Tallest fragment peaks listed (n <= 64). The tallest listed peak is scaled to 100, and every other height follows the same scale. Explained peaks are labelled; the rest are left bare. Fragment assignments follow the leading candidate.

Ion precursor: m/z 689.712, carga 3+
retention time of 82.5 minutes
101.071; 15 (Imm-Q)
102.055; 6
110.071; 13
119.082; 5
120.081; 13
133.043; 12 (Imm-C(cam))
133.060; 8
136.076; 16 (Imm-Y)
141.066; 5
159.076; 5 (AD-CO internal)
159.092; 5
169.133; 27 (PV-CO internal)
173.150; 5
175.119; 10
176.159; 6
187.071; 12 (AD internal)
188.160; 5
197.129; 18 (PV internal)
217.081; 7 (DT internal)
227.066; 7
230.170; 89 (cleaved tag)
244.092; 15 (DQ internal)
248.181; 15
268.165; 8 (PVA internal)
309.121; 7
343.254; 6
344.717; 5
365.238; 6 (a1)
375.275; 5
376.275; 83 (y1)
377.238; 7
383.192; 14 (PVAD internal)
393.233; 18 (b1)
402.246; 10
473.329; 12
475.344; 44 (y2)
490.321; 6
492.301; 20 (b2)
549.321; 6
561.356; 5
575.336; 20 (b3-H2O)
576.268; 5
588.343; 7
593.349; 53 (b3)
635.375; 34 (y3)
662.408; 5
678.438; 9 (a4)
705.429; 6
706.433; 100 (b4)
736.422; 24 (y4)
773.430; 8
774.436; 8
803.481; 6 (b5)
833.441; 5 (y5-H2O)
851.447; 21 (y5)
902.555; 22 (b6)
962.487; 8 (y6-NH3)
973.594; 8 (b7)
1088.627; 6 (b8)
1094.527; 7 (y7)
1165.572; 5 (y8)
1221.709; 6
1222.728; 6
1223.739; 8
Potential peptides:
1. [TMT6plex]-YVTLPVADQDTC[Carbamidomethyl]VK[TMT6plex] - very strong
PTMs: a TMT 6/10/11-plex tag on the N-terminus, carbamidomethylation on C12 and a TMT 6/10/11-plex tag on K14
Elemental formula: C86[13C]8H153N19[15N]2O28S
Monoisotopic mass: 2066.1124 Da
Protein: Haptoglobin (LOC100067869, F6XWM5)

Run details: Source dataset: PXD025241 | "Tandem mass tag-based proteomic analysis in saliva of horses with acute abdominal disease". Origin (species): Equus caballus. Recorded for this sample: material: saliva; mixed conditions: acute abdominal disease and healthy horses with pooled internal standard. Protease for the digest: trypsin. Tandem mass spectra were obtained on Q Exactive Plus.